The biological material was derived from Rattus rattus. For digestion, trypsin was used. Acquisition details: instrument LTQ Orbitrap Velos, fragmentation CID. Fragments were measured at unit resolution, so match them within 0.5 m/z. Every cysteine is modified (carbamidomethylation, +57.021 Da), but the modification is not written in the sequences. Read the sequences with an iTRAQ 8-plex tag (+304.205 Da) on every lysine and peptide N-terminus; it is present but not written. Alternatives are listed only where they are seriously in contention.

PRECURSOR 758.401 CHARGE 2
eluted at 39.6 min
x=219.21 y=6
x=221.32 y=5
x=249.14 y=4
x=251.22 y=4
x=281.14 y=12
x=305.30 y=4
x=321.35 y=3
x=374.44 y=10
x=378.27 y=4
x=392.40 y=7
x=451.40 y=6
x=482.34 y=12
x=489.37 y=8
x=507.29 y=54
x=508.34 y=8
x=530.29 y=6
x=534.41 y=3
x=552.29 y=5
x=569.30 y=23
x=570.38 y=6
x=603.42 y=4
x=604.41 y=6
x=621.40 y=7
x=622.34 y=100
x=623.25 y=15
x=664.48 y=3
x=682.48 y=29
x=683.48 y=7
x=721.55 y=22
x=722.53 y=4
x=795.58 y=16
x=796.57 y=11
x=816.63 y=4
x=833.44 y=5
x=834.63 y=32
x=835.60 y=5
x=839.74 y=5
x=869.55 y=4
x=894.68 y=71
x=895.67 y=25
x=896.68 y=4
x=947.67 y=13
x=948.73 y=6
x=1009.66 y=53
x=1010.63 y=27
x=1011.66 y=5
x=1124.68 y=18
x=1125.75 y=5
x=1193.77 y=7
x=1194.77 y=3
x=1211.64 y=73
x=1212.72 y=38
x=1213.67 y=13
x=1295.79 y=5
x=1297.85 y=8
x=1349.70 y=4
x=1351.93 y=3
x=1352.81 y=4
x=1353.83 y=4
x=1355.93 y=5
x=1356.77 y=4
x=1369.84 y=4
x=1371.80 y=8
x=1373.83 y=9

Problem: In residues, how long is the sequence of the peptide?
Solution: 11 amino acid residues.

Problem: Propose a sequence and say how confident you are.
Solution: SDDVILSSGYR, 99%

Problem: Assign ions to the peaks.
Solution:
321.35: y2-NH3
378.27: y3-NH3
392.40: b1
482.34: y4
489.37: b2-H2O
507.29: b2
508.34: b2 isotope
552.29: y5-NH3
569.30: y5
570.38: y5 isotope
604.41: b3-H2O
622.34: b3
623.25: b3 isotope
664.48: y6-H2O
682.48: y6
683.48: y6 isotope
721.55: b4
722.53: b4 isotope
795.58: y7
816.63: b5-H2O
834.63: b5
835.60: b5 isotope
894.68: y8
895.67: y8 isotope
947.67: b6
948.73: b6 isotope
1009.66: y9
1010.63: y9 isotope
1124.68: y10
1125.75: y10 isotope

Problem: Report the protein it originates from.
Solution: Acyl-coenzyme A synthetase ACSM3, mitochondrial (Acsm3, Q6SKG1, Rattus norvegicus), residues 471 to 481.

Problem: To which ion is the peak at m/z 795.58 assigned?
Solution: That peak, m/z 795.58, is y7: the last 7 residues (ILSSGYR), charge 1+.